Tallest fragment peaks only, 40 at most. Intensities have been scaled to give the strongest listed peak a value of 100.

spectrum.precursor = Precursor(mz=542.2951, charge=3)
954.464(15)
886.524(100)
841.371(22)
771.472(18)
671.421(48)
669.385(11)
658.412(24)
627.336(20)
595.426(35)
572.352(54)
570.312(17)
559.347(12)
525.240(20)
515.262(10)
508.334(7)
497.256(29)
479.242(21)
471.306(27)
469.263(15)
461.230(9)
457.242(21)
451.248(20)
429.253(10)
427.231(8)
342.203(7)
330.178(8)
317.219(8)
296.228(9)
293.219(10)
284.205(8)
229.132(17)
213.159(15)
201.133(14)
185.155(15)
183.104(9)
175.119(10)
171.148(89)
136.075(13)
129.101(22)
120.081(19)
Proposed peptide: TDKFYDAIVNALVR
Estimated probability: 0.85
PTMs: none; Molecular formula: C74H117N19O22; Calculated monoisotopic mass: 1623.8621 Da; Explained intensity: 21%; Bond coverage: 4 of 13; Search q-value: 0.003
Fragment ions: 120.081 is imm. F, 136.075 is imm. Y, 175.119 is y1, 572.352 is y5, 671.421 is y6, 841.371 is b7, 954.464 is b8

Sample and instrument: The digestion used trypsin.